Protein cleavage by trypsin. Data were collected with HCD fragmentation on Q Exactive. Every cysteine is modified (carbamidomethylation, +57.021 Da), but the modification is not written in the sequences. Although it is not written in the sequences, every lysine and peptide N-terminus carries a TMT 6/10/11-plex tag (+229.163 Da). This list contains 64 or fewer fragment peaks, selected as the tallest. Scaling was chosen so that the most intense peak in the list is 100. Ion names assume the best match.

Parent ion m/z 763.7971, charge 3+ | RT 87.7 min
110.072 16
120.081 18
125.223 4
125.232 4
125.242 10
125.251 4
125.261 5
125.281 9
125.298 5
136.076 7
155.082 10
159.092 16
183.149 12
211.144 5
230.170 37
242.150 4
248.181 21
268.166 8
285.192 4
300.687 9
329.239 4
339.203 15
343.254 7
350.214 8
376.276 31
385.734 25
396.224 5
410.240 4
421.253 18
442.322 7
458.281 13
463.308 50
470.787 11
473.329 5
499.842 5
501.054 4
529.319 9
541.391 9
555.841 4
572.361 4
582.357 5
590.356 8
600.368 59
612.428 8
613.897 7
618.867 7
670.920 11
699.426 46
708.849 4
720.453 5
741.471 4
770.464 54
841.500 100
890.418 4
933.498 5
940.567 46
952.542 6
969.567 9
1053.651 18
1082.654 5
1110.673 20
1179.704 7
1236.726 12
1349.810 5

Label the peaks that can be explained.
841.500	b7
600.368	y3
770.464	b6
463.308	y2
699.426	b5
940.567	b8
230.170	tag ion
376.276	y1
1110.673	b10
1053.651	b9
110.072	imm H
339.203	internal PLQ
458.281	b2
183.149	internal PL-CO
1236.726	y10
155.082	internal GP
300.687	y3(2+)
969.567	y7
529.319	b3
590.356	y9(2+)
268.166	internal LGP
1179.704	y9
618.867	y10(2+)
343.254	b1
952.542	y7-NH3
211.144	internal PL
396.224	internal GPLQ
1082.654	y8
1349.810	y11
582.357	y3-H2O
410.240	internal PLQA
242.150	internal LQ

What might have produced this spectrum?
LDAAVAAVLGPLQAAVHSK (98%)

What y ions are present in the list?
y1, y2, y3, y7, y8, y9, y10 and y11.